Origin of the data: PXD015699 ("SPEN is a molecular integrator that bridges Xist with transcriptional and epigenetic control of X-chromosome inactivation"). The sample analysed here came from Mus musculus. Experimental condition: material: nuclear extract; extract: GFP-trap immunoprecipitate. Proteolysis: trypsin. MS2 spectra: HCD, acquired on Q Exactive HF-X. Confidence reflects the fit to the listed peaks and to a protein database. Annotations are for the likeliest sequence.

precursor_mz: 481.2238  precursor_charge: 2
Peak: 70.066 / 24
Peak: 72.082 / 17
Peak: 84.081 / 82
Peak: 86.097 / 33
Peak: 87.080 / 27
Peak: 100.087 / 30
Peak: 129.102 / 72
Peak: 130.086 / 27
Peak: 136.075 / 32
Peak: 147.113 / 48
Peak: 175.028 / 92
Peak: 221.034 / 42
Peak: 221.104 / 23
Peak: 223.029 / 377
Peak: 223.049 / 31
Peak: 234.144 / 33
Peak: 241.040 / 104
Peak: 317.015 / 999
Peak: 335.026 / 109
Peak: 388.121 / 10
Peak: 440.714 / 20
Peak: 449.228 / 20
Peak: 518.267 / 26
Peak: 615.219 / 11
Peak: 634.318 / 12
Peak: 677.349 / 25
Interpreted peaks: 147.113 [y1+ +K], 234.144 [y2+ +S], 677.349 [y6+], 615.219 [b5+], 129.102 [y1-H2O+], 130.086 [y1-NH3+], 221.104 [b2-CH4SO+], 449.228 [prec-CH4SO++], 84.081 [immonium K-NH3], 86.097 [immonium L/I]
Hits:
#1 M[+15.9949]HNSEISK [highly likely, 90%]
Mods: oxidation on M1
Formula: C38H64N12O15S
Theoretical neutral mass: 960.4335 Da
Precursor error: -0.5 ppm
Explained intensity: 16%
Cleavages seen: 4 of 7
Measured neutral mass: 960.433 Da